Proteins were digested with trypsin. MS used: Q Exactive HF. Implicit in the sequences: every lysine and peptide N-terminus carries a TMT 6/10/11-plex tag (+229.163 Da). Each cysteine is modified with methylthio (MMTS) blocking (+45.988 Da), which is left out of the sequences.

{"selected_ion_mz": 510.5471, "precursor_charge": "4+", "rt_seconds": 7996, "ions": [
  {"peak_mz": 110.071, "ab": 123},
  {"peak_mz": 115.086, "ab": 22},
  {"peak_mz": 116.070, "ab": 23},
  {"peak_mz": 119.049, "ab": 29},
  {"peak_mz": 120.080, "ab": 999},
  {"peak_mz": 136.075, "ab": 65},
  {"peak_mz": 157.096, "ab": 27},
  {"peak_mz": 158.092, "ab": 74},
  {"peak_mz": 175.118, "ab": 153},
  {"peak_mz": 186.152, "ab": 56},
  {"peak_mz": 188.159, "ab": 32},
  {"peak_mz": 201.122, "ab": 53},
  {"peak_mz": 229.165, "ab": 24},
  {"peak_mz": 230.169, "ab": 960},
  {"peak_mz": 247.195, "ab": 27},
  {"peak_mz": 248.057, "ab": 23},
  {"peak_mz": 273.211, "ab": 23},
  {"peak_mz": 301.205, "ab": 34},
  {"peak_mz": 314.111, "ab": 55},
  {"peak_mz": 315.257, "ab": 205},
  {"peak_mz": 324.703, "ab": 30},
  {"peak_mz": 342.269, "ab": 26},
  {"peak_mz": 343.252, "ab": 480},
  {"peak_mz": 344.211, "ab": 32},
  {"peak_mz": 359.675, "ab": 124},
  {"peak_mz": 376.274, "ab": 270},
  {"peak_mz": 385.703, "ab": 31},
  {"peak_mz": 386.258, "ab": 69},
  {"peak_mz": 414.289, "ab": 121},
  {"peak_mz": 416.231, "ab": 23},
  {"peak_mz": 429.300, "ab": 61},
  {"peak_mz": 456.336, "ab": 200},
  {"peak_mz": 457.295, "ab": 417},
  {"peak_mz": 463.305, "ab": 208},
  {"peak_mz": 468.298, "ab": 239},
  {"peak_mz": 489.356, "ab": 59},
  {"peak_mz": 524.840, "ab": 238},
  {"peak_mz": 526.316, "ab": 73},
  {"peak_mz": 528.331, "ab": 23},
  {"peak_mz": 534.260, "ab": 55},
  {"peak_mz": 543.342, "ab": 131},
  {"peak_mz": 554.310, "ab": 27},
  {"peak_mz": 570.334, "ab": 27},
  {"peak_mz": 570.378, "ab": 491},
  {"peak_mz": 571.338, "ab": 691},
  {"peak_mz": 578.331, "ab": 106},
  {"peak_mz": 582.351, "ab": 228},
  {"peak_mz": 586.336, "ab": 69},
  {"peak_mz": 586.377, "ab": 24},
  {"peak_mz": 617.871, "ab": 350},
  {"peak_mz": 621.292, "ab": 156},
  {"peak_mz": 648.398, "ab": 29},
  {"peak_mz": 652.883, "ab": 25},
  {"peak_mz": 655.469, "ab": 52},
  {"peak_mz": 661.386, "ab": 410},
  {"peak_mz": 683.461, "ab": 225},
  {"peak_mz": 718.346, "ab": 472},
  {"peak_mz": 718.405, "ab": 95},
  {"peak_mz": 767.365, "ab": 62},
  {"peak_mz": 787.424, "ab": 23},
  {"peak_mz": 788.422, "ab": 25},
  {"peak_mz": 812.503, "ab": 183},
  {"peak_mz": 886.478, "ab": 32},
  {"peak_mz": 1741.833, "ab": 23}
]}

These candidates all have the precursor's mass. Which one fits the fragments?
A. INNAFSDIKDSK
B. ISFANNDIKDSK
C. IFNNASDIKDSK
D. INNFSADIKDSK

Best fit: D
Looking at matched b and y ions, we get 9 for A, 8 for B, 9 for C and 12 for D.

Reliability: 0.99
Assignments: y1 = 376.27 | y2 = 463.31 | y3 = 578.33 | y4^2 = 468.30 | y5^2 = 524.84 | y6^2 = 582.35 | y7^2 = 617.87 | y8^2 = 661.39 | b1 = 343.25 | b2 = 457.30 | b3 = 571.34 | b4 = 718.41 | b3-17 = 554.31 | b5-18 = 787.42 | a1 = 315.26 | a2 = 429.30 | a3 = 543.34 | int DIK = 586.38 | immonium F = 120.08 | tag ion = 230.17